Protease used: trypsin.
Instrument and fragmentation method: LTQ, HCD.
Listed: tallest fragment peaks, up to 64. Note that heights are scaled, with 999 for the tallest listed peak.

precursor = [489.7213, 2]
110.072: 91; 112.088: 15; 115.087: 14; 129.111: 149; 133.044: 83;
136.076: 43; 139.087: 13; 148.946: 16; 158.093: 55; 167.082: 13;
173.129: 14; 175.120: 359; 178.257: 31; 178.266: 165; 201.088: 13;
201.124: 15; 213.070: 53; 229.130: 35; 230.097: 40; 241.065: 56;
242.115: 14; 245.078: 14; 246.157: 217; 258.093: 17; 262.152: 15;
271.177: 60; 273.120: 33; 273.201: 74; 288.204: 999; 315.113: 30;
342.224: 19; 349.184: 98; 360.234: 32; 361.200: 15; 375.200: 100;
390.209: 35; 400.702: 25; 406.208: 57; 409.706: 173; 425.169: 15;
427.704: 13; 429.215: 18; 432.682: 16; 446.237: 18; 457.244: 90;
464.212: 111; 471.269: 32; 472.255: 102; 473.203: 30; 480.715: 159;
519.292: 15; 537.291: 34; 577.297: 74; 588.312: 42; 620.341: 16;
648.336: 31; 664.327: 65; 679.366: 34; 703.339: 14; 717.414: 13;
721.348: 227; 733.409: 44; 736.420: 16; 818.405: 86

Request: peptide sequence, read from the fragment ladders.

The neutral mass calculated from the precursor m/z 489.7213 and charge 2+ is 977.428 Da.

y ladder, starting at 19.018 for water plus a proton, read from the C-terminus:
y1 175.120: +156.102 = R
y2 262.152: +87.032 = S
y3 349.184: +87.032 = S
y4 464.212: +115.028 = D
y5 577.297: +113.085 = L/I
y6 664.327: +87.030 = S
y7 721.348: +57.021 = G
y8 818.405: +97.057 = P
The gap from the last y ion to the whole peptide (MH+) is 160.03, which corresponds to C(+57.02)

From the N-terminus, the b series, with one proton (1.007) as its origin:
b2 258.093: +257.086 = maybe C(+57.02) + P, or E + Q; order not shown
b3 315.113: +57.020 = G

The matching peptide is C[Carbamidomethyl]PGSLDSSR; 977.424 Da is its calculated mass. The steps do not tell L from I, so the letters chosen there are not shown by the ladders.

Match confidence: very strong, 99%
Identified fragments:
  175.12 y1+
  721.35 y7+
  409.71 y8++
  480.72 p-H2O++
  464.21 y4+
  349.18 y3+
  818.41 y8+
  133.04 a1+
  577.30 y5+
  664.33 y6+
  158.09 y1-NH3+
  230.10 a2+
  315.11 b3+
  400.70 y8-H2O++
  258.09 b2+
  112.09 R-NH3 immonium
  262.15 y2+
  703.34 y7-H2O+
  242.12 int(PGS)